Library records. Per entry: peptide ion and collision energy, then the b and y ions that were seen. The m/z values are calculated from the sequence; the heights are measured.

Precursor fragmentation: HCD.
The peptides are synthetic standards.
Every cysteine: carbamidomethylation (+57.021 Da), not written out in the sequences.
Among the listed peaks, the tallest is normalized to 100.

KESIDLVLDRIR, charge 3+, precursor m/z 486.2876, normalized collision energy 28
175.119 4 y1
222.656 8 y3++
258.145 2 b2
288.203 1 y2
336.711 1 y5++
386.245 1 y6++
442.787 28 y7++
444.304 4 y3
500.301 6 y8++
556.843 4 y9++
573.288 5 b5
585.330 2 b10++
600.359 74 y10++
641.872 2 b11++
664.880 100 y11++
672.415 1 y5
686.372 2 b6
785.440 1 b7
1013.551 1 b9

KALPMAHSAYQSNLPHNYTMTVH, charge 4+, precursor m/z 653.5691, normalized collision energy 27
156.077 100 y1
200.139 8 b2
255.145 10 y2
313.223 16 b3
356.193 4 y3
375.210 19 b7++
410.276 1 b4
418.726 15 b8++
454.245 12 b9++
487.233 3 y4
501.727 3 y8++
535.776 8 b10++
537.277 3 b15+++
541.317 2 b5
550.253 30 y9++
568.931 1 y14+++
582.963 6 b16+++
588.281 4 y5
599.805 9 b11++
606.795 2 y10++
612.354 14 b6
620.977 4 b17+++
643.322 4 b12++
663.817 3 y11++
667.307 15 y17+++
675.332 4 b18+++
690.987 3 y18+++
700.343 11 b13++
707.333 13 y12++
709.014 5 b19+++
734.667 3 y19+++
749.413 4 b7
751.344 6 y6
752.694 2 b20+++
756.885 11 b14++
767.018 57 y20+++
771.362 9 y13++
786.377 4 b21+++
804.712 24 y21+++
828.391 25 y22+++
852.894 14 y14++
865.387 9 y7
873.941 2 b16++
888.412 8 y15++
931.928 15 y16++
1000.458 5 y17++
1002.446 5 y8
1099.499 14 y9
1101.496 3 y19++
1150.023 2 y20++
1179.062 3 b21++

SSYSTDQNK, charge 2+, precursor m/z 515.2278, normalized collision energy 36
147.113 36 y1
175.071 37 b2
261.156 48 y2
389.214 21 y3
504.241 18 y4
605.289 45 y5
692.321 100 y6
855.384 37 y7

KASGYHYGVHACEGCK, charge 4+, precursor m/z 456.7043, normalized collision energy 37
147.113 91 y1
307.143 57 y2
364.165 75 y3
431.171 65 y7++
432.704 27 b8++
439.854 40 y11+++
493.208 38 y4
494.208 33 y12+++
507.256 30 b5
509.216 35 y9++
542.226 21 y14+++
590.747 32 y10++
653.238 45 y5
724.275 100 y6
861.334 29 y7
1017.424 31 y9

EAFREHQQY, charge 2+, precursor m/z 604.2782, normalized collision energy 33
182.081 17 y1
201.087 6 b2
310.140 12 y2
348.155 1 b3
385.683 16 b6++
430.704 1 y6++
438.198 4 y3
449.712 80 b7++
504.257 14 b4
513.741 48 b8++
539.757 4 y8++
575.257 4 y4
633.299 20 b5
704.300 1 y5
770.358 100 b6
860.401 6 y6
898.417 50 b7
1007.469 8 y7
1026.475 2 b8
1078.506 2 y8

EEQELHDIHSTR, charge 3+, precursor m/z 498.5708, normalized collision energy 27
175.119 4 y1
250.632 33 y4++
259.092 15 b2
276.167 4 y2
307.174 94 y5++
363.199 47 y3
364.688 26 y6++
387.151 4 b3
433.217 100 y7++
489.759 83 y8++
500.258 31 y4
516.194 3 b4
554.281 65 y9++
566.257 2 b9++
613.342 12 y5
618.310 60 y10++
629.278 1 b5
660.297 1 b11++
682.831 15 y11++
728.369 18 y6
766.337 2 b6
865.427 5 y7
881.364 8 b7
978.512 2 y8
994.448 2 b8

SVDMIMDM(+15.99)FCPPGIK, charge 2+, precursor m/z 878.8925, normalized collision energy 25
147.113 7 y1
187.108 8 b2
302.135 47 b3
317.218 6 y3
414.271 13 y4
433.175 36 b4
511.324 100 y5
546.259 19 b5
662.809 6 y11++
671.354 14 y6
677.300 7 b6
818.423 15 y7
965.458 8 y8
1080.485 40 y9
1211.526 96 y10
1246.461 12 b10
1324.610 27 y11
1455.650 7 y12
1570.677 8 y13
1610.672 6 b14

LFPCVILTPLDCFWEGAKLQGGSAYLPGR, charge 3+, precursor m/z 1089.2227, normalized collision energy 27
175.119 4 y1
261.160 11 b2
329.193 19 y3
442.277 7 y4
518.243 2 b4
605.341 3 y5
617.312 11 b5
623.849 2 y12++
659.367 2 y13++
676.378 2 y6
687.878 6 y14++
730.396 11 b6
763.410 1 y7
843.480 7 b7
845.439 3 y16++
877.453 9 y9
918.973 2 y17++
944.527 5 b8
998.989 11 y18++
1005.511 7 y10
1056.502 5 y19++
1113.044 3 y20++
1118.595 8 y11
1161.570 100 y21++
1212.094 60 y22++
1246.690 4 y12
1268.636 52 y23++
1325.178 42 y24++
1331.164 3 b24++
1374.713 24 y25++
1412.695 3 b25++
1454.728 7 y26++
1503.254 22 y27++
1503.791 32 y15
1689.871 2 y16

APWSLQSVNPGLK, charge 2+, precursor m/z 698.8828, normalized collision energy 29
147.113 14 y1
169.097 57 b2
260.197 8 y2
317.218 6 y3
355.176 42 b3
414.271 99 y4
421.740 1 y8++
442.208 33 b4
478.282 3 y9++
528.314 45 y5
555.293 17 b5
614.838 14 y11++
627.382 24 y6
663.364 100 y12++
683.351 18 b6
714.414 84 y7
770.383 5 b7
842.473 82 y8
869.452 4 b8
955.557 51 y9
983.495 10 b9
1042.589 97 y10
1080.547 1 b10
1137.569 4 b11
1228.668 52 y11
1250.653 1 b12
1325.721 1 y12

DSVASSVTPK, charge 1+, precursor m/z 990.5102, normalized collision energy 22
244.166 22 y2
345.213 83 y3
373.172 12 b4
444.282 9 y4
531.314 9 y5
547.236 13 b6
618.346 25 y6
646.304 15 b7
689.383 16 y7
747.352 100 b8
875.483 52 y9

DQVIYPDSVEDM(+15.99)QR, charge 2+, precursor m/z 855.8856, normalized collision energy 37
175.119 4 y1
244.093 100 b2
303.178 2 y2
343.161 51 b3
450.213 5 y3
456.245 4 b4
546.735 2 y9++
565.240 2 y4
619.309 1 b5
628.267 1 y10++
694.282 2 y5
793.351 1 y6
880.383 5 y7
995.410 2 y8
1092.463 10 y9
1255.526 3 y10
1368.610 1 y11
1467.678 1 y12

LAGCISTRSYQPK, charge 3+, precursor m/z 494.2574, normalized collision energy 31
147.113 10 y1
185.128 19 b2
242.150 1 b3
244.166 42 y2
372.224 2 y3
402.181 1 b4
440.238 2 y7++
483.754 6 y8++
540.296 10 y9++
620.311 10 y10++
622.320 2 y5
648.822 100 y11++
684.340 86 y12++
966.500 4 y8
1079.584 2 y9